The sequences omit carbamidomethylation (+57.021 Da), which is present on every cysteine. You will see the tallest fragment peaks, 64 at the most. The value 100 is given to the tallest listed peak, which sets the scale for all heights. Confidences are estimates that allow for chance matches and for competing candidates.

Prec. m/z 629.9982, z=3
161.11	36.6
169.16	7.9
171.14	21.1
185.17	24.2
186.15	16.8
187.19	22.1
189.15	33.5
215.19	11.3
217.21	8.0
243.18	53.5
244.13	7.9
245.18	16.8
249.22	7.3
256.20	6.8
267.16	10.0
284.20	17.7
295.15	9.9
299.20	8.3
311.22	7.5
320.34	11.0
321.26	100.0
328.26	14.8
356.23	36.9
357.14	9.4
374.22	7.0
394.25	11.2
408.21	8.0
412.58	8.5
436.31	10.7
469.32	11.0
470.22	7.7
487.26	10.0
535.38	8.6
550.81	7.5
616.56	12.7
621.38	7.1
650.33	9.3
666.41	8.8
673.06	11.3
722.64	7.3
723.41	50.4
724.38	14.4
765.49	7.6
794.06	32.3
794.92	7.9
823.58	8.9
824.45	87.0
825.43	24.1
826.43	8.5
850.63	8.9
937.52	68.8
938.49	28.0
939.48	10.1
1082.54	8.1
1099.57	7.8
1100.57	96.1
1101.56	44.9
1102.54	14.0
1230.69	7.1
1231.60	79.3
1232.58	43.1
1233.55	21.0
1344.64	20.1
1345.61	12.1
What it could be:
1. STIGGQIMYLTGMVDK[Label:13C(6)15N(2)]R[Label:13C(6)15N(4)] (0.99)
Elemental formula: C68[13C]12H136N16[15N]6O25S2
Mass error: +0.8 ppm
Share of listed intensity explained: 67%
Cleavages seen: 14 of 16
Organism: Homo sapiens
Annotated peaks: a2 (161.11) | y1 (185.17) | b2 (189.15) | b3-H2O (284.20) | y2 (321.26) | y3 (436.31) | y8²⁺ (469.32) | y4 (535.38) | y9²⁺ (550.81) | y10²⁺ (616.56) | y5 (666.41) | y11²⁺ (673.06) | y6 (723.41) | y6+i (724.38) | y13²⁺ (765.49) | y14²⁺ (794.06) | y7 (824.45) | y7+i (825.43) | y15²⁺ (850.63) | y8 (937.52) | y8+i (938.49) | y9-H2O (1082.54) | y9 (1100.57) | y9+i (1101.56) | y10 (1231.60) | y10+i (1232.58) | y11 (1344.64) | y11+i (1345.61)

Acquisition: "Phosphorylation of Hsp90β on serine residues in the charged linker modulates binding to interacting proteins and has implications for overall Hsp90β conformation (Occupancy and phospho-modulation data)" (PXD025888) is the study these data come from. Species sampled: Homo sapiens. For these measurements the instrument was Orbitrap Fusion. Fragment tolerance: 0.5 m/z.